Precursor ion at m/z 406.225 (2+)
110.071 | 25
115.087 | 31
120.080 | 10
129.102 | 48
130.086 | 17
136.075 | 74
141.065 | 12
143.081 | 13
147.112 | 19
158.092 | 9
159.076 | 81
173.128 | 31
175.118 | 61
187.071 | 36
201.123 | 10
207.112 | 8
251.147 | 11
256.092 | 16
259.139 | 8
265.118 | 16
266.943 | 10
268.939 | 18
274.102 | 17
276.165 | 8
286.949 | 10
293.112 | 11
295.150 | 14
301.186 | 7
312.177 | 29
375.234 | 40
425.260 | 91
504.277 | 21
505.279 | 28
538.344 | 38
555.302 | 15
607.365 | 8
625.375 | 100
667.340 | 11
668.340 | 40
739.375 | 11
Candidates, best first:
1. DASIIHR: almost certain
Explained intensity: 54%; Cleavages seen: 5 of 6; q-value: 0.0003; Protein: DENN domain-containing protein 3 (DENND3, A2RUS2); Location: 665-671; Observed mass: 810.435 Da; Stretches of unproven order: D1-A2
Identified fragments:
* 110.071 = immonium H
* 158.092 = y1-NH3
* 159.076 = a2
* 173.128 = int(SI-CO)
* 175.118 = y1
* 187.071 = b2
* 201.123 = int(SI)
* 251.147 = int(IH)
* 256.092 = b3-H2O
* 274.102 = b3
* 295.150 = y2-NH3
* 312.177 = y2
* 425.260 = y3
* 538.344 = y4
* 607.365 = y5-H2O
* 625.375 = y5

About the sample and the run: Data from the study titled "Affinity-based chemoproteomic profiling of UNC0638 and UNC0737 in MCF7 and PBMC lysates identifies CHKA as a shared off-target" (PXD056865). This sample is of Homo sapiens origin. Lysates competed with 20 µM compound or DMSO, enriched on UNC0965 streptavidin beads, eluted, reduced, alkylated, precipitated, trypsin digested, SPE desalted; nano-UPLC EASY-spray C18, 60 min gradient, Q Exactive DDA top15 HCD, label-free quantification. Sample conditions: strain: peripheral blood mononuclear cells; material: whole cell lysate; extract: affinity pull-down on immobilised UNC0965 (biotinylated UNC0638). Cleaved with trypsin. Instrument = Q Exactive. Fragment peaks have been charge-reduced to 1+ wherever their charge could be determined.